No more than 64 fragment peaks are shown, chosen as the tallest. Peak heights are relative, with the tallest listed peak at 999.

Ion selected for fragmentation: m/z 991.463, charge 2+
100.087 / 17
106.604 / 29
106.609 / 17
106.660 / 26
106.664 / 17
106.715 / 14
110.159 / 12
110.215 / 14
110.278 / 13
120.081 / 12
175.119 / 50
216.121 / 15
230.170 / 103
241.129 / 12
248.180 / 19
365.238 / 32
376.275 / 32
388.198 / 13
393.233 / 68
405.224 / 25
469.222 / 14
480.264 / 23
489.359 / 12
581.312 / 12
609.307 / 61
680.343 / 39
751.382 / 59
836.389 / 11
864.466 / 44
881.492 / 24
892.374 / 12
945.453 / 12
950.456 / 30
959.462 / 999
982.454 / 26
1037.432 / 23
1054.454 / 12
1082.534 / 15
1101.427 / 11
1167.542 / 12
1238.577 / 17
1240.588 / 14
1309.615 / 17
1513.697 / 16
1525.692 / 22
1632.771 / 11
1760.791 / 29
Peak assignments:
120.08: F immonium
175.12: y1
230.17: tag ion
365.24: a1
393.23: b1
405.22: y3-CH4SO
469.22: y3
480.26: b2
581.31: a3
609.31: b3
680.34: b4
751.38: b5
836.39: y8-CH4SO
864.47: b6
959.46: precursor-CH4SO++
982.45: precursor-H2O++
1054.45: y9-CH4SO
1082.53: b7
1101.43: y9-NH3
1167.54: y10-CH4SO
1238.58: y11-CH4SO
1309.62: b10-H2O
1513.70: b12
1525.69: y14-CH4SO
Ranking:
1. (+229.16)-YSEAAIW(+31.99)SASGEFM(+15.99)R (prob. 90%)
Modified residues: a TMT 6/10/11-plex tag on the N-terminus, dioxidation on W7 and oxidation on M14
Chemical formula: C84[13C]4H129N20[15N]O29S
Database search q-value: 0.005
Neutral mass: 1980.911 Da

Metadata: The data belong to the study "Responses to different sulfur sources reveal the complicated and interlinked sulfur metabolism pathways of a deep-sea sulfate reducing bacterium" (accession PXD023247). Sample source (organism): Oceanidesulfovibrio marinus. The digesting enzyme was trypsin. How were the spectra acquired? On Q Exactive Plus, using HCD.